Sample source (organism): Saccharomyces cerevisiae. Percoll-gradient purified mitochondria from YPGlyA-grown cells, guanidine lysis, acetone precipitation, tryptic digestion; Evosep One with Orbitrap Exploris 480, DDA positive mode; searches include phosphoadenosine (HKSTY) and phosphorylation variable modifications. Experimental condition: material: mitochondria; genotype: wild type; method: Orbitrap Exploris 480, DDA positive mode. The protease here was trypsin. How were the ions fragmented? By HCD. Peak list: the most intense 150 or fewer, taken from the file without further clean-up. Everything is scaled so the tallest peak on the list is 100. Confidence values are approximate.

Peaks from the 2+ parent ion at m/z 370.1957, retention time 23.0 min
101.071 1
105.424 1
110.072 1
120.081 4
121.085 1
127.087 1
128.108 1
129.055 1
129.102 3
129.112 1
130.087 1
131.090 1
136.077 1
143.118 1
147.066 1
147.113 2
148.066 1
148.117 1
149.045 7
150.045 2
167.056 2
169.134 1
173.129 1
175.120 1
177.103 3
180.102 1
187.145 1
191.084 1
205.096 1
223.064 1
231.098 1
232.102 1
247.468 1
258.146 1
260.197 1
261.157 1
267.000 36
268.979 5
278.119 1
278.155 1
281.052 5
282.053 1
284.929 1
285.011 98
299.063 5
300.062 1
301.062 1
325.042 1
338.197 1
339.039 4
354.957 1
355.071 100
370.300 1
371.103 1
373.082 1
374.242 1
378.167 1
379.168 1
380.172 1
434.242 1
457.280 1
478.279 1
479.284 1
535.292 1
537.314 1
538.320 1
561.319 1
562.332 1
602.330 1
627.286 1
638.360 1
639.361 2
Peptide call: GFTGVMK
Probability correct: 0.85
Calculated mass: 738.3734 Da
Share of listed intensity explained: 5%
Protein's organism: Saccharomyces cerevisiae
Neutral mass: 738.377 Da
Order taken from the database: G1-F2, G4-V5
Fragment ions: 120.081 [Imm-F], 121.085 [Imm-F isotope], 129.102 [y1-H2O], 130.087 [y1-NH3], 147.113 [y1], 148.117 [y1 isotope], 177.103 [a2], 205.096 [b2], 278.155 [y2], 434.242 [y4], 535.292 [y5]